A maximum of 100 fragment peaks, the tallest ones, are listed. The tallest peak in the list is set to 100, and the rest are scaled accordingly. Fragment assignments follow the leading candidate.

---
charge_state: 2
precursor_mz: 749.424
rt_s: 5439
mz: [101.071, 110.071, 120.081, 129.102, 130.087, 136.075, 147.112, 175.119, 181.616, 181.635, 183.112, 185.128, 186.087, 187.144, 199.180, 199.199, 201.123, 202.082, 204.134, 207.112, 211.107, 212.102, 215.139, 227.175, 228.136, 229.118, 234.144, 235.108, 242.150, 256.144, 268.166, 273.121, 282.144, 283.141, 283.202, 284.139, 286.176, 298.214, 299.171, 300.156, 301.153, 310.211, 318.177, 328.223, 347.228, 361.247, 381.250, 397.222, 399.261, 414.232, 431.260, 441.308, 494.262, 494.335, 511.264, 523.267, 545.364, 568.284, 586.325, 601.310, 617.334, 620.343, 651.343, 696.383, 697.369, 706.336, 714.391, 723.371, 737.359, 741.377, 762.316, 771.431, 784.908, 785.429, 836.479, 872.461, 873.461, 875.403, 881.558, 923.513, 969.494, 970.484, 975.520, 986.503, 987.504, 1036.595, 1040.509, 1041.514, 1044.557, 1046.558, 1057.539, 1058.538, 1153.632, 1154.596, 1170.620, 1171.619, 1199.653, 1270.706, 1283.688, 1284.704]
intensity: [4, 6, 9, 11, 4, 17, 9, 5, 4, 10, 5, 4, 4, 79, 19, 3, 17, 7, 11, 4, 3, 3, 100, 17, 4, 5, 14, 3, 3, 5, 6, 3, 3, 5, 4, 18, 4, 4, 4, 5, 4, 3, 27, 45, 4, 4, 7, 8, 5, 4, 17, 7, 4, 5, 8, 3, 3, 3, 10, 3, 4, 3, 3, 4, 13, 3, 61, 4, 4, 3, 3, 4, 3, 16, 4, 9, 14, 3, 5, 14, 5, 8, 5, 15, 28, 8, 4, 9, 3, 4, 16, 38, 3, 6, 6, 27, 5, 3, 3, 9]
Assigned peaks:
129.102: y1-H2O
130.087: y1-NH3
147.112: y1
185.128: int. LA
186.087: int. AN
187.144: a2
199.180: int. II-CO
202.082: int. NS
204.134: y2
215.139: b2
227.175: int. II
228.136: int. IN
256.144: int. PW-CO
273.121: int. ANS
284.139: int. PW
298.214: int. ILA
299.171: int. LAN
301.153: y3-NH3
310.211: b3-H2O
318.177: y3
328.223: b3
397.222: int. PWI
414.232: y4-NH3
431.260: y4
441.308: b4
494.335: b5-H2O
511.264: int. PWIN
568.284: int. PWING
617.334: y5
697.369: y6-NH3
714.391: y6
785.429: y7
872.461: y8
986.503: y9
1040.509: y10-NH3
1057.539: y10
1170.620: y11
Call: TIILANSAPWINGK
Confidence: 0.99
Alternative assignments: none close
Modifications: none; Formula: C69H112N18O19; Calculated monoisotopic mass: 1496.8351 Da; Explained intensity: 58%; Cleavages seen: 12 of 13; Order not shown by the fragments: T1-I2

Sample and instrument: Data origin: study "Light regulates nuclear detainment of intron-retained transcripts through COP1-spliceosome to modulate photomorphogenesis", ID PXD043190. The sample was taken from Arabidopsis thaliana. Experimental condition: genotype: DCS3 overexpression (HA tag); treatment: immunoprecipitation bait DCS3 (HA tag). The proteins underwent trypsin digestion. Instrument = Orbitrap Fusion; fragmentation = HCD.